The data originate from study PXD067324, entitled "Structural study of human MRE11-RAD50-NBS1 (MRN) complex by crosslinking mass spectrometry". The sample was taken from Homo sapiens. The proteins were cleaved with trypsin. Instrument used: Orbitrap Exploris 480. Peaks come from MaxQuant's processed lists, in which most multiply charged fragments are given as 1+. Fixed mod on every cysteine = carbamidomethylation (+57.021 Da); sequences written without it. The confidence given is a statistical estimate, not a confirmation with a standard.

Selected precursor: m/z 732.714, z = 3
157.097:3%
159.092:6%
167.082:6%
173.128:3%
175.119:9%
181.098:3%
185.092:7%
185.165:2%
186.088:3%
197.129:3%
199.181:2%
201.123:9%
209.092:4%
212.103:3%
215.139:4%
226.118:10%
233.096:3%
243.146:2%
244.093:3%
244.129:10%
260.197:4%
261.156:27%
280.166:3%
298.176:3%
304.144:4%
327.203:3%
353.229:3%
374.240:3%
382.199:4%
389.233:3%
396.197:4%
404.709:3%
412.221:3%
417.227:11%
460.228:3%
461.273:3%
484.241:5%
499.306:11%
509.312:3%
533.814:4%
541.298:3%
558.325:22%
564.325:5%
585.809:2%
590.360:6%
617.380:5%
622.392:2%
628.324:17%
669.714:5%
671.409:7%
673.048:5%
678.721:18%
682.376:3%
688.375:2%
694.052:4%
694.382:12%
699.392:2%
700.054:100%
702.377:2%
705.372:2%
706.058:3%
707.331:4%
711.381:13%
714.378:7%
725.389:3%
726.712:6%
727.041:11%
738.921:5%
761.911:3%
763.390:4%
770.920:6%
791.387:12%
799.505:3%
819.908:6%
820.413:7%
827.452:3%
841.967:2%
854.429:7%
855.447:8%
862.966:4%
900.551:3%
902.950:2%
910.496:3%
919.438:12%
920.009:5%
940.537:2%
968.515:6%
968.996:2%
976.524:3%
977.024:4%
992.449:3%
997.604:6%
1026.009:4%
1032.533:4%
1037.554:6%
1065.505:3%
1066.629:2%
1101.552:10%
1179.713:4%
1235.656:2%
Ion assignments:
261.156 → y2 +NK
374.240 → y3 +I
461.273 → y4 +S
558.325 → y5 +P
671.409 → y6 +L
799.505 → y7 +K
900.551 → y8 +T
997.604 → y9 +P
499.306 → y9++
304.144 → b2 +M[Oxidation]R
417.227 → b3 +I
628.324 → b5 +PN
791.387 → b6 +Y
396.197 → b6++
919.438 → b7 +Q
460.228 → b7++
1032.533 → b8 +L
819.908 → b13++
243.146 → y2-H2O
244.129 → y2-NH3
541.298 → y5-NH3
327.203 → y6-H2O++
1066.629 → y10-H3PO4
533.814 → y10-H3PO4++
1179.713 → y11-H3PO4
590.360 → y11-H3PO4++
353.229 → b3-CH4SO
564.325 → b5-CH4SO
855.447 → b7-CH4SO
1101.552 → b9-H3PO4
714.378 → b12-H3PO4++
770.920 → b13-H3PO4++
862.966 → b15-H3PO4++
902.950 → b15-H2O++
976.524 → b17-H3PO4++
389.233 → a3
763.390 → a6
700.054 → precursor-H3PO4+++
711.381 → precursor-CH4SO+++
726.712 → precursor-H2O+++
727.041 → precursor-NH3+++
157.097 → int(PS-CO)
167.082 → int(PS-H2O)
173.128 → int(SI-CO)
185.092 → int(PS)
201.123 → int(SI)
212.103 → int(PN)
280.166 → int(LPS-H2O)
298.176 → int(LPS)
412.221 → int(PSIN)
820.413 → b13++ isotope
977.024 → b17-H3PO4++ isotope
Rank 1: M[Oxidation]RIPNYQLS[Phospho]PTKLPSINK [secure]
PTMs: oxidation on M1 and phosphorylation on S9; Formula: C94H159N26O30PS; Theoretical neutral mass: 2195.1174 Da; Matched intensity: 68%; Source protein: Nibrin (NBN, O60934); Position in protein: 424-441; Measured neutral mass: 2195.120 Da